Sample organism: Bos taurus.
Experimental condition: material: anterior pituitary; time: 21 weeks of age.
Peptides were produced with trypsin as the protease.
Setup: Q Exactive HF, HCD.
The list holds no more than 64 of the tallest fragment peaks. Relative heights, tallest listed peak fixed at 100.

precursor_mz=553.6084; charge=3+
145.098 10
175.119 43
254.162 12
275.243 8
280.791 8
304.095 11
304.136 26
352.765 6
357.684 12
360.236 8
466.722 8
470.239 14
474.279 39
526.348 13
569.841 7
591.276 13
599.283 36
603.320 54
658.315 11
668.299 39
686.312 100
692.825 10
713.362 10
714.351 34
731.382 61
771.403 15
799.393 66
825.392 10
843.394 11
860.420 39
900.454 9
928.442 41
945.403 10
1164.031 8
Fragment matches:
175.119,y(1)
360.236,y(2)
474.279,y(3)
603.320,y(4)
731.382,y(5)
860.420,y(6)
254.162,b(2)
470.239,b(4)
599.283,b(5)
686.312,b(6)
799.393,b(7)
928.442,b(8)
714.351,y(5)-NH3
357.684,y(5)-NH3 2+
843.394,y(6)-NH3
668.299,b(6)-H2O
658.315,a(6)
771.403,a(7)
ID: RPSEESLEQENK[Carbamidomethyl]R
P(correct): 90%
Not ruled out: none
Modifications: carbamidomethylation on K12
Molecular formula: C66H111N23O27
Error: +0.8 ppm
From protein: Secretogranin-1 (CHGB, P23389)
Protein's organism: Bos taurus
Neutral mass: 1657.803 Da